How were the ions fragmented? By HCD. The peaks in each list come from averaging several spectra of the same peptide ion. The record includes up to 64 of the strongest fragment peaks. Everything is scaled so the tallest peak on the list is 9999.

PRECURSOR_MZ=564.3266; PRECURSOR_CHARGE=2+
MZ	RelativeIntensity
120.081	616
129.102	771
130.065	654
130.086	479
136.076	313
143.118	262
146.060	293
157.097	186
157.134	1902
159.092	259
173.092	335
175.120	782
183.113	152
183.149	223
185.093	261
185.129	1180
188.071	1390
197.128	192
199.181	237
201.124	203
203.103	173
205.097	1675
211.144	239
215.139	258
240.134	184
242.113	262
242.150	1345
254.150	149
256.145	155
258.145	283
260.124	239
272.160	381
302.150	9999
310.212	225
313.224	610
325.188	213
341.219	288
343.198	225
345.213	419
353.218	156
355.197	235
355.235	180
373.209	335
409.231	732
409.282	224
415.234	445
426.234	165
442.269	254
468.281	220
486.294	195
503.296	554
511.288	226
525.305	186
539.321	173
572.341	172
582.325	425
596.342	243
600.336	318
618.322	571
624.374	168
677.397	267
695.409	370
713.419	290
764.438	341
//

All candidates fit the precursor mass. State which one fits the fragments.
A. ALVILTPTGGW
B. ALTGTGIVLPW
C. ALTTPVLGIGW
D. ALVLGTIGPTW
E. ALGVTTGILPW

E, i.e. ALGVTTGILPW. b and y ion matches: 2 for A, 6 for B, 2 for C, 2 for D and 9 for E.

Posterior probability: 99%
Peak annotations: [(302.150, "y2"), (157.134, "a2"), (205.097, "y1"), (242.150, "b3"), (185.129, "b2"), (129.102, "internal-GV-CO"), (313.224, "a4"), (415.234, "y3"), (582.325, "b7-H2O"), (272.160, "internal-TGI"), (695.409, "b8-H2O"), (373.209, "internal-TTGI"), (600.336, "b7"), (713.419, "b8"), (341.219, "b4"), (258.145, "internal-GVT"), (242.113, "internal-TTG-H2O"), (185.093, "internal-TT-H2O"), (159.092, "imm W"), (442.269, "b5"), (211.144, "internal-LP"), (260.124, "internal-TTG"), (183.149, "internal-LP-CO"), (201.124, "internal-VT"), (525.305, "b6-H2O"), (157.097, "internal-GV"), (240.134, "internal-GVT-H2O"), (203.103, "internal-TT"), (572.341, "a7"), (183.113, "internal-VT-H2O"), (254.150, "internal-TGI-H2O")]